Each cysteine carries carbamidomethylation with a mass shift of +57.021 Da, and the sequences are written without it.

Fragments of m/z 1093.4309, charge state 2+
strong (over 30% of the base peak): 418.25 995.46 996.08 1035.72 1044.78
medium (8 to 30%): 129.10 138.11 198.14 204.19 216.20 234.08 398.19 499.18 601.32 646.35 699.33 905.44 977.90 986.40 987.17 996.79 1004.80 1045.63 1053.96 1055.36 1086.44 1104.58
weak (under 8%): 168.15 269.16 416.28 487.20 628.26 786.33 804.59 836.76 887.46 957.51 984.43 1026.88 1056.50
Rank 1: AGSAETESATKAS(+79.97)TDNS(+79.97)PSSK (low, 55%) / AGSAETESATKAST(+79.97)DNS(+79.97)PSSK (low, 40%)
These differ only in where the modification sits.
Protein match: Neuromodulin (GAP43, P17677) | Protein's organism: Homo sapiens
Assigned peaks, taking the likeliest candidate:
ion	m/z
prec-H3PO4++	1044.78
y4	418.25
y6-H3PO4	601.32
y10-H3PO4	1055.36
b5-H2O	398.19
b2	129.10
b3-H2O	198.14
y6	699.33
b6-H2O	499.18
y2	234.08
b7	646.35
b10	905.44
b3 or y2-H2O	216.20
b12	1104.58
y9-H3PO4	984.43
b9-H2O	786.33
b10-H2O	887.46
b7-H2O	628.26
b5	416.28
y5-H3PO4	487.20
y10-H3PO4 13C	1056.50
b4-H2O	269.16
y16-H3PO4++	836.76

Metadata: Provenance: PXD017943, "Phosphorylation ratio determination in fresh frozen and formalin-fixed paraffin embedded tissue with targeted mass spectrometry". Taxon: Homo sapiens. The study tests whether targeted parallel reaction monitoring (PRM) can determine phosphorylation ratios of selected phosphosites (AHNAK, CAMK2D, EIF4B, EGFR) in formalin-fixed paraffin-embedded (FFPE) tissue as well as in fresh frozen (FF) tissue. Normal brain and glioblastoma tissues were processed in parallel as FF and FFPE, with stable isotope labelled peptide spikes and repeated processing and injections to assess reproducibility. Recorded for this sample: material: fresh frozen brain tissue; clinical group: normal brain. The instrument used was Orbitrap Fusion Lumos. Fragments were measured at unit resolution, so match them within 0.5 m/z.